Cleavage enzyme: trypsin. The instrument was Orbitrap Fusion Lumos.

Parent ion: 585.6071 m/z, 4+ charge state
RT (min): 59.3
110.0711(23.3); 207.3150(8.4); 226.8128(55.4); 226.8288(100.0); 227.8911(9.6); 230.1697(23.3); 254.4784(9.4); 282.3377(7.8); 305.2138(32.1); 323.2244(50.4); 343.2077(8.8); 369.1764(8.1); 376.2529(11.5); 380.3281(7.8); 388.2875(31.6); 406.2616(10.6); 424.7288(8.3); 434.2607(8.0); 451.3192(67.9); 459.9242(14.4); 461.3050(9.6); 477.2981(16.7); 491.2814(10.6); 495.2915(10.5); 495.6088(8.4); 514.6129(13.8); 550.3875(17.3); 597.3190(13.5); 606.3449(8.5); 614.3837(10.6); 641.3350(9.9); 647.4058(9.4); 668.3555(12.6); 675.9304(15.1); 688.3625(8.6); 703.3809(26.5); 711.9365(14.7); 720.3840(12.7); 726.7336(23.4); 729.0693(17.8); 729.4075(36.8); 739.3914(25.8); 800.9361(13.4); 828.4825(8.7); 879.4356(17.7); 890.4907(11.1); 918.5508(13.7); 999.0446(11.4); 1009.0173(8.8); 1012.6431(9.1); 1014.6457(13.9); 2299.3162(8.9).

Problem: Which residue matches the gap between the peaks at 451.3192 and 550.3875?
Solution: Taking the difference yields 99.0683, in agreement with valine (V), residue mass 99.0684.

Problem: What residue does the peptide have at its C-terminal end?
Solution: K = lysine.

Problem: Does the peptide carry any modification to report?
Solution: Yes, as follows: a TMTpro tag on the N-terminus, a TMTpro tag on K8 and a TMTpro tag on K14.

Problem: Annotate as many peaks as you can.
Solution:
y1 +K(tmtpro)	451.3192
y2 +V	550.3875
y6	918.5508
y7^2+ +K(tmtpro)	675.9304
b1 +(tmtpro)-A	376.2529
b2 +T	477.2981
b4 +IG	647.4058
b6 +DQ	890.4907
intact tag	305.2138

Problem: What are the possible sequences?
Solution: (tmtpro)-ATIGDQVK(tmtpro)PGDVVK(tmtpro) (confidence 0.99)

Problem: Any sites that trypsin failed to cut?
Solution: It has none.

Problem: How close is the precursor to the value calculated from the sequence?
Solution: Computed m/z 585.6083, giving -2.1 ppm error.